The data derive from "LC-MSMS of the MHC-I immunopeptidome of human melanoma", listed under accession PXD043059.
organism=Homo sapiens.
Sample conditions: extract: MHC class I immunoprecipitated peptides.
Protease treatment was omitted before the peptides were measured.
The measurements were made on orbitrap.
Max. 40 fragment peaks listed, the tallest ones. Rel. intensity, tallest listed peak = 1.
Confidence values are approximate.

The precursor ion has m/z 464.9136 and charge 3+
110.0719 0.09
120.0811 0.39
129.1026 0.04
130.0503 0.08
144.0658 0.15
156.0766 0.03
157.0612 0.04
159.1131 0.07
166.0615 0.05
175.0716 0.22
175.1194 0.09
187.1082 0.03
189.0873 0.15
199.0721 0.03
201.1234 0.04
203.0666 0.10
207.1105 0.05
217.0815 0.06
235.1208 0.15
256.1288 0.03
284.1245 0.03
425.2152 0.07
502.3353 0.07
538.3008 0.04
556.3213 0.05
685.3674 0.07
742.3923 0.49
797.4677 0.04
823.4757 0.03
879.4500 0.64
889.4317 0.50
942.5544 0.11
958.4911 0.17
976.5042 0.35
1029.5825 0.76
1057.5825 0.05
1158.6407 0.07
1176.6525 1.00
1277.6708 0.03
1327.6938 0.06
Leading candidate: DTFSQQILRER, very high
Formula: C59H97N19O20
Error: +2.3 ppm
Matched intensity: 42%
Bonds covered: 4 of 10
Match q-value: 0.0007
Source protein: Importin-13 (IPO13, O94829)
Position in protein: 924-934
Species: Homo sapiens
Stretches of unproven order: D1-T2, Q5-E10
Annotation:
120.0811	imm(F)
175.1194	y_1
189.0873	a_2
199.0721	b_2-H2O
217.0815	b_2
556.3213	y_4-NH3
797.4677	y_6-NH3
942.5544	y_7
1029.5825	y_8
1158.6407	y_9-H2O
1176.6525	y_9
Likely co-fragmented peptide: DSVDPHGFISYR, charge 3, m/z 464.89; its peaks: b_2 203.0666, y_3 425.2152, y_4 538.3008, y_5 685.3674, y_6 742.3923, y_7 879.4500, y_8 976.5042